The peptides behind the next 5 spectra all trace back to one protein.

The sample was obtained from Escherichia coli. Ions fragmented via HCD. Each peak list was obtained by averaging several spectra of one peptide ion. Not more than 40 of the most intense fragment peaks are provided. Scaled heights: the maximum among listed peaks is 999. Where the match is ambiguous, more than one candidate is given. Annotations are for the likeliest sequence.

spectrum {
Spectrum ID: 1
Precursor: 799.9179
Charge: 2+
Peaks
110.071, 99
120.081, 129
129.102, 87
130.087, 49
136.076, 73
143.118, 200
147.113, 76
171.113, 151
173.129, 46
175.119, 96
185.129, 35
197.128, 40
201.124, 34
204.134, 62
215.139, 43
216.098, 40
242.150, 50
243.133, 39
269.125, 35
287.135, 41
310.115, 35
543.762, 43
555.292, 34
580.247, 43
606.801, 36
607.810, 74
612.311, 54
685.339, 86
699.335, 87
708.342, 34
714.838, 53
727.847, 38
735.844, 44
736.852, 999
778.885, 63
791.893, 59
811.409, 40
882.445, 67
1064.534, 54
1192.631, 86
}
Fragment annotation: imm(H) 110.071 | imm(F) 120.081 | y1-H2O 129.102 | y1-NH3 130.087 | a2 143.118 | y1 147.113 | b2 171.113 | y2 204.134 | b3 242.150 | int. ANT-H2O 269.125 | int. ANT 287.135 | int. GHD 310.115 | y5 555.292 | y6 612.311 | y8 811.409 | y9 882.445
Ranked matches:
1. GIANTFIAAQGHDVGK | firm

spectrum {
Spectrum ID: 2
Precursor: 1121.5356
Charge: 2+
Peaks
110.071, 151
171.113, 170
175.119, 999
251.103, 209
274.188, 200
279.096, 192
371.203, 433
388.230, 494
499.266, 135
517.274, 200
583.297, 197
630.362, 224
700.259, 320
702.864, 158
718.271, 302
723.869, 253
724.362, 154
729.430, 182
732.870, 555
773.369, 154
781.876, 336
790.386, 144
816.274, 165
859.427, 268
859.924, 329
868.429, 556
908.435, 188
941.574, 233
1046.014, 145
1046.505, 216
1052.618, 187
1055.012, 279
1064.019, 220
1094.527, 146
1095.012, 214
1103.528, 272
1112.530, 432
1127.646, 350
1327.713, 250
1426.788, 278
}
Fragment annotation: int. VA 171.113 | y1 175.119 | a2 251.103 | y2 274.188 | b2 279.096 | y3-NH3 371.203 | y3 388.230 | y4-H2O 499.266 | y4 517.274 | y5 630.362 | y6 729.430 | y14-NH3²⁺ 781.876 | y14²⁺ 790.386 | b7 816.274 | y16-H2O²⁺ 859.427 | y16-NH3²⁺ 859.924 | y16²⁺ 868.429 | y8 941.574 | y9-H2O 1052.618 | y19-H2O²⁺ 1055.012 | y19²⁺ 1064.019 | parent-H2O²⁺ 1112.530 | y10 1127.646 | y12 1327.713 | y13 1426.788
Ranked matches:
1. DYLDGVDVAEGELVVLENVR with a potassium ion in place of a proton (+37.956 Da) (unlocalised) | firm

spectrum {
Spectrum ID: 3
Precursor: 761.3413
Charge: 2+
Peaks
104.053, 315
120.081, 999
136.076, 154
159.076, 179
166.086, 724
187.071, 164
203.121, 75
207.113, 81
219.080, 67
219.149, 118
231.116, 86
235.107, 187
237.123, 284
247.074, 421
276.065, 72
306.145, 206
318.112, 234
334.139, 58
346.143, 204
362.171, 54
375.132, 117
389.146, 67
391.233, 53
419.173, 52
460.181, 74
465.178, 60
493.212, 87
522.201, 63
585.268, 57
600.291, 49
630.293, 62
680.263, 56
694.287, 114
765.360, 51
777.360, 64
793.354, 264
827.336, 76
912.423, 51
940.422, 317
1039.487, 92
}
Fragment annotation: imm(M) 104.053 | imm(F) 120.081 | imm(Y) 136.076 | int. DA-CO 159.076 | y1 166.086 | int. DA 187.071 | int. VM-CO 203.121 | a2 207.113 | int. MD-CO 219.080 | int. VM 231.116 | b2 235.107 | y2 237.123 | int. MD 247.074 | int. C[Carbamidomethyl]D 276.065 | b3 306.145 | int. MDA 318.112 | y3-H2O 334.139 | int. VMD 346.143 | int. DVF 362.171 | int. C[Carbamidomethyl]DV 375.132 | int. LC[Carbamidomethyl]D 389.146 | int. ALC[Carbamidomethyl]D 460.181 | y4-H2O 465.178 | int. FVMD 493.212 | int. C[Carbamidomethyl]DVF 522.201 | b6 694.287 | a7 765.360 | b7 793.354 | a8 912.423 | b8 940.422 | b9 1039.487
Ranked matches:
1. YAALC[Carbamidomethyl]DVFVMDAF | firm

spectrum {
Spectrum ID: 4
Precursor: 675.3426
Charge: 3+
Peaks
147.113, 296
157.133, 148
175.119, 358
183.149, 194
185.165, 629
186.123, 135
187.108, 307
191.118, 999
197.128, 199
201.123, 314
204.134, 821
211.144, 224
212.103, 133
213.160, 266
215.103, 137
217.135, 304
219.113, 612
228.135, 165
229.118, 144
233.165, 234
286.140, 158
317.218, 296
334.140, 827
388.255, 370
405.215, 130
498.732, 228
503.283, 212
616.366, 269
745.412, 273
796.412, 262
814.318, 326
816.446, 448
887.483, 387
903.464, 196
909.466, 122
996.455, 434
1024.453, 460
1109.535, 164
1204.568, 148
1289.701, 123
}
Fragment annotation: y1 147.113 | int. PL-CO 183.149 | y2-H2O 186.123 | y2-NH3 187.108 | a2 191.118 | int. LD-CO 201.123 | y2 204.134 | int. PL 211.144 | b2 219.113 | int. LD 229.118 | y3 317.218 | y4 388.255 | y5 503.283 | y6 616.366 | y7 745.412 | b8 814.318 | y8 816.446 | y9 887.483 | y18²⁺ 903.464 | a10 996.455 | b10 1024.453
Ranked matches:
1. FADVAC[Carbamidomethyl]AGPLLAAELDALGK + a sodium ion in place of a proton (+21.982 Da) (site open) | firm

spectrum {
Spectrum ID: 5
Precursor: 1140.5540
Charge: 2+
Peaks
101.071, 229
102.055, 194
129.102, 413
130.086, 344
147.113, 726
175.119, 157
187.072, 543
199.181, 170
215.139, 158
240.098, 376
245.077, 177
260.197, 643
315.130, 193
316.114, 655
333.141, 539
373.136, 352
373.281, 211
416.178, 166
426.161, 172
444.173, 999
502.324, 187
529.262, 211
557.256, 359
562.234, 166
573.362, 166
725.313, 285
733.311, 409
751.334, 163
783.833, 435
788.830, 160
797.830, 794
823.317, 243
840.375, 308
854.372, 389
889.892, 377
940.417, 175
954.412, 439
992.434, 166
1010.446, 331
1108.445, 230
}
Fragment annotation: imm(Q) 101.071 | imm(E) 102.055 | y1-H2O 129.102 | y1-NH3 130.086 | y1 147.113 | b2 187.072 | y2 260.197 | b3 316.114 | int. DEQ 373.136 | y3 373.281 | a4 416.178 | b4-H2O 426.161 | b4 444.173 | y4 502.324 | a5 529.262 | b5 557.256 | y5 573.362
Ranked matches:
1. ADEQILDIGDASAQELAEILK and a potassium ion in place of a proton (+37.956 Da), position not fixed by the fragments | firm

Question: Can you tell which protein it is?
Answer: Phosphoglycerate kinase (pgk, P0A799).

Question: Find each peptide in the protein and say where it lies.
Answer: DYLDGVDVAEGELVVLENVR (94-113), YAALCDVFVMDAF (129-141), FADVACAGPLLAAELDALGK (157-176), GIANTFIAAQGHDVGK (216-231), ADEQILDIGDASAQELAEILK (279-299).

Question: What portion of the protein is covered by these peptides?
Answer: Sequence coverage: 90/387 residues, 23%.